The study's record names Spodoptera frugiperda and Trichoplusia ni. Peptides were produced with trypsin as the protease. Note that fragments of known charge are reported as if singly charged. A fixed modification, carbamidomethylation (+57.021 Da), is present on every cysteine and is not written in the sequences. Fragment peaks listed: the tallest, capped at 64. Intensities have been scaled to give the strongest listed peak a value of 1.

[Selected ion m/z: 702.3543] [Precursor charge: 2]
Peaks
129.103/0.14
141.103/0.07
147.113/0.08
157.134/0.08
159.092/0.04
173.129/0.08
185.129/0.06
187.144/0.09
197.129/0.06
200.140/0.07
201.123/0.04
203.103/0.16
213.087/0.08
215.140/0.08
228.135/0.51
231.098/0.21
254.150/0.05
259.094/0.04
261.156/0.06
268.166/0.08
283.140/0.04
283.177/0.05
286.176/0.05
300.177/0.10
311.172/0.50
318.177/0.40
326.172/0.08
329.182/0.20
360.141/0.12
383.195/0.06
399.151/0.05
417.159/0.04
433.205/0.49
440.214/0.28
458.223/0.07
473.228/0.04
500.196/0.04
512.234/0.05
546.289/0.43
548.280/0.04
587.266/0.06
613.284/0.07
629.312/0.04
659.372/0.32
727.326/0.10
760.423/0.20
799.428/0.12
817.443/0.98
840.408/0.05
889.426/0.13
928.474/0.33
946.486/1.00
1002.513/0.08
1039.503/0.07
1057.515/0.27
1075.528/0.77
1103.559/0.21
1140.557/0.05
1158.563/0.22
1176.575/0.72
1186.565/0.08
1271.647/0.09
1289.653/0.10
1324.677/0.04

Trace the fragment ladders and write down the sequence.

Precursor neutral mass is 1402.694 Da (m/z 702.3543, charge state 2+).

Take water plus a proton (19.018) as the start and read the y series from the C-terminus:
y1 147.113: +128.095 = K
y2 261.156: +114.043 = N
y3 318.177: +57.021 = G
y4 433.205: +115.028 = D
y5 546.289: +113.084 = L/I
y6 659.372: +113.083 = L/I
y7 760.423: +101.051 = T
y8 817.443: +57.020 = G
y9 946.486: +129.043 = E
y10 1075.528: +129.042 = E
y11 1176.575: +101.047 = T
y12 1289.653: +113.078 = L/I
Step from the last y ion to MH+: 114.05 = a mass that would fit N, or G + G

b ladder from the N-terminus, baseline proton = 1.007:
b2 228.135: +227.128 = a gap that could be A + R, or L/I + N, or Q + V
b3 329.182: +101.047 = T
b4 458.223: +129.041 = E
b5 587.266: +129.043 = E

That gives {114.05}LTEEGTLLDGNK; these steps do not settle the rest. Each L may be isoleucine.

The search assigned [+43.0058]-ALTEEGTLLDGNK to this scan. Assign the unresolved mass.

[+43.0058]-A weighs 114.043, for the gap of 114.05.
Its calculated mass is 1402.694 Da, and the precursor gives 1402.694.

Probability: 0.85
Assigned peaks: y1 = 147.113, y2 = 261.156, y3 = 318.177, y4 = 433.205, y5 = 546.289, y6 = 659.372, y7 = 760.423, y8 = 817.443, y9 = 946.486, y10 = 1075.528, y11 = 1176.575, y12 = 1289.653, b2 = 228.135, b3 = 329.182, b4 = 458.223, b5 = 587.266, y1-H2O = 129.103, y8-H2O = 799.428, y9-H2O = 928.474, y10-H2O = 1057.515, y11-H2O = 1158.563, y12-H2O = 1271.647, b3-H2O = 311.172, b4-H2O = 440.214, b7-H2O = 727.326, b8-H2O = 840.408, a2 = 200.140, internal LT-CO = 187.144, internal LT-H2O = 197.129, internal TE-CO = 203.103, internal TE-H2O = 213.087, internal LT = 215.140, internal TE = 231.098, internal EE = 259.094, internal TEE = 360.141, internal TEEG = 417.159, internal LTEE = 473.228